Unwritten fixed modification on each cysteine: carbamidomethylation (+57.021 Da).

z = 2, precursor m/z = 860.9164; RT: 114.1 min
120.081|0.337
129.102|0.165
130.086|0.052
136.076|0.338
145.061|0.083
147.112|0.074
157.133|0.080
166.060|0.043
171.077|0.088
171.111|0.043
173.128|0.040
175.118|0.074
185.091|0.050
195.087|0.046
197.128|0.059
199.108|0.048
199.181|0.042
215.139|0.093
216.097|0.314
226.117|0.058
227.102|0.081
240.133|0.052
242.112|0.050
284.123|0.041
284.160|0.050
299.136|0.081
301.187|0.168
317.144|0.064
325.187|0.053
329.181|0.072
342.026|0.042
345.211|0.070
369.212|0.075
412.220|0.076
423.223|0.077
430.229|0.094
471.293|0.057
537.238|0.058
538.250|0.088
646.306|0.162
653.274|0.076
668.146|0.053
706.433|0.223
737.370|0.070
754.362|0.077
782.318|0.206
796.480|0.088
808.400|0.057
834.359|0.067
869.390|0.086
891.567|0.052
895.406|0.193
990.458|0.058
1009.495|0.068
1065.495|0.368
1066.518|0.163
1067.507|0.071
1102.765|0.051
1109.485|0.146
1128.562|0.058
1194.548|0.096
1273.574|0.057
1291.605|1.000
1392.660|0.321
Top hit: SGAITPEGLIEDDFEK
Match confidence: high, 99%
Alternatives: none close
Modified residues: none
Formula: C75H117N17O29
Calculated monoisotopic mass: 1719.8203 Da
Error: -1.2 ppm
Protein's organism: Mytilus edulis
Measured neutral mass: 1719.818 Da
Order taken from the database: S1-G2, E7-L9, F14-E15
Matched peaks:
147.112 y1
423.223 y3
538.250 y4
653.274 y5
782.318 y6
895.406 y7
1194.548 y10
1291.605 y11
646.306 y11++
1392.660 y12
145.061 b2
216.097 b3
329.181 b4
430.229 b5
129.102 y1-H2O
130.086 y1-NH3
808.400 y15-H2O++
412.220 b5-H2O
301.187 a4
171.111 int. GL
197.128 int. IT-H2O
199.108 int. TP
215.139 int. IT
227.102 int. PE
284.123 int. PEG
120.081 imm(F)

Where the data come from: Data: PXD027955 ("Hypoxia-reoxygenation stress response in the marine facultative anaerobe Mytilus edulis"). Taxon: Mytilus edulis. Sample details: material: digestive gland mitochondria; extract: phosphoprotein enrichment; treatment: normoxic control. Protease for the digest: trypsin. Spectra from Q Exactive.